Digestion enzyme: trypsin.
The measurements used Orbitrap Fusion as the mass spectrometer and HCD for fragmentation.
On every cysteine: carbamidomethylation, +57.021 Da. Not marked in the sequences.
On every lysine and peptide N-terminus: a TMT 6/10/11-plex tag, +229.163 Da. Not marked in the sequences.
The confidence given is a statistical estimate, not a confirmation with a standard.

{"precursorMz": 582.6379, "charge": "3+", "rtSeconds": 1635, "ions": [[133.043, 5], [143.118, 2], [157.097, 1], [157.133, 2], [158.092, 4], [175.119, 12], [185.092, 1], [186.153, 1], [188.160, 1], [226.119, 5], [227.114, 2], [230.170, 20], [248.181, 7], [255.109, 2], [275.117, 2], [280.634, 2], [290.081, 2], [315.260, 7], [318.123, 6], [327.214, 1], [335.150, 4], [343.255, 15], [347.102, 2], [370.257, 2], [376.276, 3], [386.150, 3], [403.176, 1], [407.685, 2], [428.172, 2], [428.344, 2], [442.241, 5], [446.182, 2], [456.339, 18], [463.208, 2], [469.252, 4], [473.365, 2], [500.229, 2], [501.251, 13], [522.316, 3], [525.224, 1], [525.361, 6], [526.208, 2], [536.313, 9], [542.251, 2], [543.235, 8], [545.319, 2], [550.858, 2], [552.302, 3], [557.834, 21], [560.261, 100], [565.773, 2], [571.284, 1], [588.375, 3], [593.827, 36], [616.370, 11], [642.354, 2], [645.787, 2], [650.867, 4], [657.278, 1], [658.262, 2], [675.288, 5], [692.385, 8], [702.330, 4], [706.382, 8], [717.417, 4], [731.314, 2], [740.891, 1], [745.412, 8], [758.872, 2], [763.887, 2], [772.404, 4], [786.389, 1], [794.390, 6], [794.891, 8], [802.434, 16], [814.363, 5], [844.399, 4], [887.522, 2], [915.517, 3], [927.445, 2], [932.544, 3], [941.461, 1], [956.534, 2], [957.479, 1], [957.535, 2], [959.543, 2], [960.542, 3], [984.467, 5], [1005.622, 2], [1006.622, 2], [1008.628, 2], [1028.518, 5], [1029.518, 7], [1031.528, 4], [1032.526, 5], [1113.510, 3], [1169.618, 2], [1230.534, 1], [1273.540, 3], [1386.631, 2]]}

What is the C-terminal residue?
That is arginine (R).

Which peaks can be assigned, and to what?
175.119 y1 +R | 335.150 y2 +C | 463.208 y3 +Q | 560.261 y4 +P | 280.634 y4++ | 675.288 y5 +D | 501.251 y8++ +GLR | 565.773 y9++ +E | 645.787 y10++ +C | 702.330 y11++ +L | 343.255 b1 +L | 456.339 b2 +L | 616.370 b3 +C | 745.412 b4 +E | 802.434 b5 +G | 915.517 b6 +L | 536.313 b7++ +R | 593.827 b8++ +D | 642.354 b9++ +P | 706.382 b10++ +Q | 158.092 y1-NH3 | 318.123 y2-NH3 | 446.182 y3-NH3 | 542.251 y4-H2O | 543.235 y4-NH3 | 657.278 y5-H2O | 658.262 y5-NH3 | 814.363 y6-NH3 | 407.685 y6-NH3++ | 927.445 y7-NH3 | 984.467 y8-NH3 | 1113.510 y9-NH3 | 1273.540 y10-NH3 | 1386.631 y11-NH3 | 1169.618 b8-NH3 | 315.260 a1 | 428.344 a2 | 588.375 a3 | 717.417 a4 | 887.522 a6 | 226.119 internal-PQ | 290.081 internal-CE | 327.214 internal-GLR | 347.102 internal-CEG | 386.150 internal-PQC | 442.241 internal-GLRD | 133.043 imm(C(cam)) | 230.170 whole tag

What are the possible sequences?
LLCEGLRDPQCR 0.99